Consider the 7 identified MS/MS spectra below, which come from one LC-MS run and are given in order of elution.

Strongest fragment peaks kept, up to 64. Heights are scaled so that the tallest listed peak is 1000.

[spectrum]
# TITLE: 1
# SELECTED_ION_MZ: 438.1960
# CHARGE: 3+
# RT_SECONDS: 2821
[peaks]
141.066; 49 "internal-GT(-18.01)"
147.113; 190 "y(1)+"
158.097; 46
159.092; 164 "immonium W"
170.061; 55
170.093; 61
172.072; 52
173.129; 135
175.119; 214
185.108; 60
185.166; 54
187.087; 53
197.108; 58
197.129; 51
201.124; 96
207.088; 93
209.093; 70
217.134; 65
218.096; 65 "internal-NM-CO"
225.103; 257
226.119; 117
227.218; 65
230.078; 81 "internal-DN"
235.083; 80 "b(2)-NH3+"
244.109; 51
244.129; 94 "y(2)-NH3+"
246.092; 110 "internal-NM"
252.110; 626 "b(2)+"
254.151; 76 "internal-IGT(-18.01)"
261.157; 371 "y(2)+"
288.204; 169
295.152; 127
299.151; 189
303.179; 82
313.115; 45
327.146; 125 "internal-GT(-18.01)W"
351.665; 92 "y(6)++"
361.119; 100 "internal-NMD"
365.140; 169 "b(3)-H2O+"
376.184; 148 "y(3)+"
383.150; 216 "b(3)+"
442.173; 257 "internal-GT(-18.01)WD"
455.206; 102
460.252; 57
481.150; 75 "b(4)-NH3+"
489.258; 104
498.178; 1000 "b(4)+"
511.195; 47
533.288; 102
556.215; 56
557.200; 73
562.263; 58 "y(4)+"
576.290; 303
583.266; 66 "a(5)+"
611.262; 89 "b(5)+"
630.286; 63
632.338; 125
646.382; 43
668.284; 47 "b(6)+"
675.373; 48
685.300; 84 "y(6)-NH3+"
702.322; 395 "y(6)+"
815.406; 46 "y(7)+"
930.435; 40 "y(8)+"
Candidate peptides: {"HNMDIGT(-18.01)WDNK": 0.90}
Mods: dehydration on T7
Elemental formula: C56H81N17O18S
Monoisotopic mass: 1311.5666 Da
Share of listed intensity explained: 59%
Bond coverage: 9 of 10
Order not fixed by the main ion series: H1-N2

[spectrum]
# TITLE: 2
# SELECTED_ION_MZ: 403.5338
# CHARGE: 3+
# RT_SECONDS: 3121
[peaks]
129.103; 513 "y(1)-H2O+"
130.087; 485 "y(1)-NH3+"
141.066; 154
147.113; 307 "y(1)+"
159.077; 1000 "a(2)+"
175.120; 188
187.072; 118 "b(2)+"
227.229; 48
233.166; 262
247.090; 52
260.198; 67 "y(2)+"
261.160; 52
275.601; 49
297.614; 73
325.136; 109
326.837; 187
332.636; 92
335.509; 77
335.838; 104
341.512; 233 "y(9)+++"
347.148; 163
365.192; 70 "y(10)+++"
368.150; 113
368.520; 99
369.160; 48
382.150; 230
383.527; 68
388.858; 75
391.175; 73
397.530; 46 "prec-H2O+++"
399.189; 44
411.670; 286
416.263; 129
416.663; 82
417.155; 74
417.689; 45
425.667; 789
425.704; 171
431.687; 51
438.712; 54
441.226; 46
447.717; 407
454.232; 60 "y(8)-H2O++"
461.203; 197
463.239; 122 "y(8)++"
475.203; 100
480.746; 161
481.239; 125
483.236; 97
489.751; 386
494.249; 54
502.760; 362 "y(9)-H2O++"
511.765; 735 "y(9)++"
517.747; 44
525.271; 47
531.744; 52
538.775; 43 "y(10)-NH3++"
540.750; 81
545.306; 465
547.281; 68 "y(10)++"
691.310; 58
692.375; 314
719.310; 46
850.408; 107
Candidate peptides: {"DAPAQTVEVLK plus a calcium ion in place of two protons (+37.947 Da), site not determined": 0.90}

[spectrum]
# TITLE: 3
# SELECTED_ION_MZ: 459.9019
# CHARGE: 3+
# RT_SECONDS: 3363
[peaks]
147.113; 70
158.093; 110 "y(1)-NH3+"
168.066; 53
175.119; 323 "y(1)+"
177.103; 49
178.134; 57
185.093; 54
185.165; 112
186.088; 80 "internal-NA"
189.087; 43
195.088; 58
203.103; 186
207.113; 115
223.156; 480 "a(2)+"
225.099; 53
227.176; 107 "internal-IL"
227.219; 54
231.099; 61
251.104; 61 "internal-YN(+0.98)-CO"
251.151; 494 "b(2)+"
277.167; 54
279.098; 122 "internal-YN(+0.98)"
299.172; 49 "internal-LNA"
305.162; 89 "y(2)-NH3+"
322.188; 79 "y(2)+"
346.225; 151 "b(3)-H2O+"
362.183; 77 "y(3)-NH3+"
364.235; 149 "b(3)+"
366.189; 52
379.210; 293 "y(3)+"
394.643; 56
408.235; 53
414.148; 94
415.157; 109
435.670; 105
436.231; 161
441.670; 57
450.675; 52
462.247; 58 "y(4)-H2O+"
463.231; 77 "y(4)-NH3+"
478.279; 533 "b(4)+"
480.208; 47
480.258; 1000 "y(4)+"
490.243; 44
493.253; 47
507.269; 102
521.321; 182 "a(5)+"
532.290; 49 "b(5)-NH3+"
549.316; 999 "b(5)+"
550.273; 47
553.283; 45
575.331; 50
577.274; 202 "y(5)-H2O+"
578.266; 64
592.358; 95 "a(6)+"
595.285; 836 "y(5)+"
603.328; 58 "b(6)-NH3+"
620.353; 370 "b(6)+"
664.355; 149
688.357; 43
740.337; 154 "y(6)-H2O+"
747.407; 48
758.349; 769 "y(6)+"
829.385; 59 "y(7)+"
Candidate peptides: {"HILNAAYN(+0.98)TGFR": 0.99}
Mods: deamidation on N8
Elemental formula: C62H92N18O18
Monoisotopic mass: 1376.6837 Da
Share of listed intensity explained: 77%
Bond coverage: 10 of 11
Order not fixed by the main ion series: H1-I2

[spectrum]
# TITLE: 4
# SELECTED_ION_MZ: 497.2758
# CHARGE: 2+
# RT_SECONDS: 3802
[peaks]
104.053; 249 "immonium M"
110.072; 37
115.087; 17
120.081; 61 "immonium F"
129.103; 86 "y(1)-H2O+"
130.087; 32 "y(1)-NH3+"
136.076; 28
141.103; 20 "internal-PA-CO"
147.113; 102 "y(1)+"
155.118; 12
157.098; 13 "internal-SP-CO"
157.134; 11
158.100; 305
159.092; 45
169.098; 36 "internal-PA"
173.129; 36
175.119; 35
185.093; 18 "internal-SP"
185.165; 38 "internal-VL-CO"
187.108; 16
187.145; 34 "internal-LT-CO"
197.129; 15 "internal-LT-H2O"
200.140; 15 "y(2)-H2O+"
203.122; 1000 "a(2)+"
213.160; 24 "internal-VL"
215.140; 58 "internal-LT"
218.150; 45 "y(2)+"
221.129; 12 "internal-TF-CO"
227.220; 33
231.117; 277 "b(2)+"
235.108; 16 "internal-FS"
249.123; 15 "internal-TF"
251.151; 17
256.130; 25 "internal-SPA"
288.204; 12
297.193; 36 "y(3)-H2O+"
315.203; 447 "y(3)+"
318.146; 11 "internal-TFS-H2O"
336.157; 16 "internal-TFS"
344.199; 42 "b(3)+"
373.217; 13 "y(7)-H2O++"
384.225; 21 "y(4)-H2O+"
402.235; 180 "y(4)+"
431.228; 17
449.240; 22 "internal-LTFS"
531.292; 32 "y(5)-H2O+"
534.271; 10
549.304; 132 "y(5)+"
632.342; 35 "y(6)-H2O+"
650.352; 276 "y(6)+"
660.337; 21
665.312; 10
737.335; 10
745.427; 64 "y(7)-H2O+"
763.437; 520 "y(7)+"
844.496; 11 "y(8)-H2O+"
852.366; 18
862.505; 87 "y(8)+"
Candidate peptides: {"MVLTFSPAK": 0.99}
Mods: none
Elemental formula: C46H76N10O12S
Monoisotopic mass: 992.5365 Da
Share of listed intensity explained: 86%
Bond coverage: 8 of 8
Order not fixed by the main ion series: none

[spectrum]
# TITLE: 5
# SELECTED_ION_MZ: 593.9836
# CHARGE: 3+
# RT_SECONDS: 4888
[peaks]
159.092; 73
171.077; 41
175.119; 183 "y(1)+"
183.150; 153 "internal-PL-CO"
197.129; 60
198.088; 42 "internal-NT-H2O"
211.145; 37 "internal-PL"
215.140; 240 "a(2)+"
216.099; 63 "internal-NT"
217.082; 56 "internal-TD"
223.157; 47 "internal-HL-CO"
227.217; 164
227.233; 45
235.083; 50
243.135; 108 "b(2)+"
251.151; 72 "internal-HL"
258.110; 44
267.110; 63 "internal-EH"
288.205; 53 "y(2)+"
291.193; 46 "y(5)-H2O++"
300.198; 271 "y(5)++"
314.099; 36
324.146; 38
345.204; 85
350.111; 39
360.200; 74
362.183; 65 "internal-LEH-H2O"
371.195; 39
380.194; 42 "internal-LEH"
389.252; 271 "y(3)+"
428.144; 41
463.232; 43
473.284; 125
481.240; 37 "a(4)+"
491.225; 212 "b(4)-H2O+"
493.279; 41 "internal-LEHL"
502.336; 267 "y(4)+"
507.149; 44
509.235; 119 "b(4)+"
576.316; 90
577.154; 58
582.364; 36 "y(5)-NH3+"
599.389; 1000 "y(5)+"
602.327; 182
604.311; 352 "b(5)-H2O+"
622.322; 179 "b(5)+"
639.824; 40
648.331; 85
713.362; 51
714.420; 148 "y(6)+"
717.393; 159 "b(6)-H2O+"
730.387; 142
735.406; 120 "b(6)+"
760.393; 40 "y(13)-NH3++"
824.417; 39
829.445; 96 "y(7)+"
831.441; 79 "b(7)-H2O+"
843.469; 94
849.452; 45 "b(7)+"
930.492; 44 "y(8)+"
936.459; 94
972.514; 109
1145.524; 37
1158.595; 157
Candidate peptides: {"ELEHLINTDDPLTLR via the M+1 peak": 0.95}
Mods: none
Elemental formula: C77H127N21O27
Monoisotopic mass: 1777.9210 Da
Share of listed intensity explained: 68%
Bond coverage: 12 of 14
Order not fixed by the main ion series: E1-L2, E3-H4

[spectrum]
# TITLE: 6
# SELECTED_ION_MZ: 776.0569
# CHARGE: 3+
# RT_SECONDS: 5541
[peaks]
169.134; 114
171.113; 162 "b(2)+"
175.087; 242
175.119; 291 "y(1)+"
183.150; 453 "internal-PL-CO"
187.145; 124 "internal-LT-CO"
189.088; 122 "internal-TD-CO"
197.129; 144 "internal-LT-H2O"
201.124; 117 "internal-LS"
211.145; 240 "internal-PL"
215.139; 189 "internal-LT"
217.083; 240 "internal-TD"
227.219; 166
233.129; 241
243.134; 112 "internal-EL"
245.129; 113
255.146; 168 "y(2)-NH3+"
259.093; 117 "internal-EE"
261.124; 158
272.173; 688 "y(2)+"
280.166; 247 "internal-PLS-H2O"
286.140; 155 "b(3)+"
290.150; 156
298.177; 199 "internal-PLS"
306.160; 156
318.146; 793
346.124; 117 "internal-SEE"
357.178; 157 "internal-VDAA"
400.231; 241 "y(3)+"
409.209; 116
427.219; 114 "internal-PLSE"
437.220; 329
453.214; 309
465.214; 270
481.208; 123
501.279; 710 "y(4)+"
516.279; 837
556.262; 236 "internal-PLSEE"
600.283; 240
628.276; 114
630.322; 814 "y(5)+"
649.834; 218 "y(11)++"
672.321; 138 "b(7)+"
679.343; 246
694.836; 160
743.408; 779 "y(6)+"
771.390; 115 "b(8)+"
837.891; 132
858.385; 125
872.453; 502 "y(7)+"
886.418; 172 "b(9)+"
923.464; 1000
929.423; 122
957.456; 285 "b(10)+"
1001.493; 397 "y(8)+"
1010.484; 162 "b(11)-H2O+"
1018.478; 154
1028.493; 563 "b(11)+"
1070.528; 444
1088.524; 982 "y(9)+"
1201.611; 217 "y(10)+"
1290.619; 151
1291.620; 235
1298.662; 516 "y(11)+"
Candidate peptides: {"AVN(+0.98)GLTDVDAAPLSEELETQPR": 0.98}
Mods: deamidation on N3
Elemental formula: C98H160N26O39
Monoisotopic mass: 2325.1336 Da
Share of listed intensity explained: 61%
Bond coverage: 17 of 21
Order not fixed by the main ion series: A1-V2, G4-D7

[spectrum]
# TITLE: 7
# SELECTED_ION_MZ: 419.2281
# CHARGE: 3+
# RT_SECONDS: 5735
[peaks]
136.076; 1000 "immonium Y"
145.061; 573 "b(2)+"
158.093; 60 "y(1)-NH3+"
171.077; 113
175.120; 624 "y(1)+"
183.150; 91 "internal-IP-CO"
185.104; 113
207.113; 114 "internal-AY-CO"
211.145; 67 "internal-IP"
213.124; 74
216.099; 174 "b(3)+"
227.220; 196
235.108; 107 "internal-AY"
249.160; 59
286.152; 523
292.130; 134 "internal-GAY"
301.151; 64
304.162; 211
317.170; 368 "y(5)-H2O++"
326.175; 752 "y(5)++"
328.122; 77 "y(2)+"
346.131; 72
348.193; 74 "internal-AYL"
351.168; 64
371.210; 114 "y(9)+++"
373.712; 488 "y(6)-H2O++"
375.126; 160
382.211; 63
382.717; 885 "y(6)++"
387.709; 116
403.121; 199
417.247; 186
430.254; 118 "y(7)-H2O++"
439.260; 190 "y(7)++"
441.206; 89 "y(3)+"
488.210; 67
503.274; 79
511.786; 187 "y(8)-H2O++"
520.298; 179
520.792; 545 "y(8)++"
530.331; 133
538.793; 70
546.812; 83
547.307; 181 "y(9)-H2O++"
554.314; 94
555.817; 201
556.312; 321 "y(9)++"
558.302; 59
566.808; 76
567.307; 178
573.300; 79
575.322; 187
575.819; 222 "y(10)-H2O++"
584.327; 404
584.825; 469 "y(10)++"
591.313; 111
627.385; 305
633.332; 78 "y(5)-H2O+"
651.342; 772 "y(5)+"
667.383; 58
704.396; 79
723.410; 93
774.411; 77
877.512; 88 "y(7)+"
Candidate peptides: {"SGAYLIPLLER and an aluminium ion in place of three protons (+23.958 Da), position not fixed by the fragments": 0.90}

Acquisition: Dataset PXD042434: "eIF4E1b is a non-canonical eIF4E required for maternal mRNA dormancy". Species: Danio rerio. Enzymatic digestion was performed using trypsin. Fragmentation was done with HCD.